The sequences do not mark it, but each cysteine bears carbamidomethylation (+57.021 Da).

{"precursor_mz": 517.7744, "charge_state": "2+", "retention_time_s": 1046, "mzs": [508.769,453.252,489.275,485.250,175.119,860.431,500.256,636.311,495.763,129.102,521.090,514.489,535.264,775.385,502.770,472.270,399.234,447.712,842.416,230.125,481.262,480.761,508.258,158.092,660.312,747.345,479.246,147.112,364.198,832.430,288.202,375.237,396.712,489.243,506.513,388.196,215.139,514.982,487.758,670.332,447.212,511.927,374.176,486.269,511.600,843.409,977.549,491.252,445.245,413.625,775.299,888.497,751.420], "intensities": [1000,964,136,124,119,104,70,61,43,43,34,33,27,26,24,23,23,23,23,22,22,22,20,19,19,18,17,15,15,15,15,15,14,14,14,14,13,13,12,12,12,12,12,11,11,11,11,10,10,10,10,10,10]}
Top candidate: ELRTCSLR
Estimated probability: 0.99
Mods: only the fixed ones
Molecular formula: C41H75N15O14S
Share of listed intensity explained: 74%
Backbone bonds with an ion: 7 of 7
Order not fixed by the main ion series: none
Fragment matches:
175.12	y1+
288.20	y2+
375.24	y3+
535.26	y4+
636.31	y5+
396.71	y6++
453.25	y7++
399.23	b3+
660.31	b5+
747.35	b6+
374.18	b6++
860.43	b7+
158.09	y1-NH3+
775.39	y6-NH3+
388.20	y6-NH3++
842.42	b7-H2O+
843.41	b7-NH3+
215.14	a2+
832.43	a7+
508.77	precursor-H2O++

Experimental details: The sample: run type: standard. How were the ions fragmented? By HCD. No biological sample was used; the peptides were synthesised.